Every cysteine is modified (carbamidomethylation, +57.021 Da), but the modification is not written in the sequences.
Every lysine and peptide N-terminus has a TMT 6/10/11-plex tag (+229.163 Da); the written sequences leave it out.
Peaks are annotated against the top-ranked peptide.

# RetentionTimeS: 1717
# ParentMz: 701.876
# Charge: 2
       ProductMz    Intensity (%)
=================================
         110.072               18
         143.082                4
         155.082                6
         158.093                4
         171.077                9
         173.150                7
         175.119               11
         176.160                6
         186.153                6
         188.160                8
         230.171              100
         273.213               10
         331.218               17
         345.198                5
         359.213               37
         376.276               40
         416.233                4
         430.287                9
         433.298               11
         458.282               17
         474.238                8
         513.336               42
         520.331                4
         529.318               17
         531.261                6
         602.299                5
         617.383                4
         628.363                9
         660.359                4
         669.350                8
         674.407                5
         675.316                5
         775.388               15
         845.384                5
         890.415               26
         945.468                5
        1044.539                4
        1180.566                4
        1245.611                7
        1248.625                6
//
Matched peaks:
y1 +K 376.28
y2 +H 513.34
y3 +D 628.36
y6 +AMD 945.47
y7 +V 1044.54
b1 +E 359.21
b2 +V 458.28
b3 +A 529.32
b4 +M 660.36
b5 +D 775.39
b6 +D 890.42
a1 331.22
a2 430.29
imm. H 110.07
intact tag 230.17
Suggested sequence: EVAMDDHK
Estimated confidence: 99%
Modifications: only the fixed ones
Formula: C54[13C]8H101N13[15N]2O19S
Calculated monoisotopic mass: 1401.7328 Da
Matched intensity: 70%
Protein match: Sodium/potassium-transporting ATPase subunit alpha-2 (Atp1a2, Q6PIE5)
Position in protein: 36-43

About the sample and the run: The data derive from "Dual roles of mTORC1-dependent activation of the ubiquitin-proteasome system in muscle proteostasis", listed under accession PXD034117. The sample material stems from Mus musculus. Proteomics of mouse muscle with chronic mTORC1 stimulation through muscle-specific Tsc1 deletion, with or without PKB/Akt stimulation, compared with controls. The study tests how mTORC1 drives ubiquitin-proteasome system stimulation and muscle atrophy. The sample: material: skeletal muscle. Proteins were cut into peptides with trypsin. Instrument = Q Exactive HF.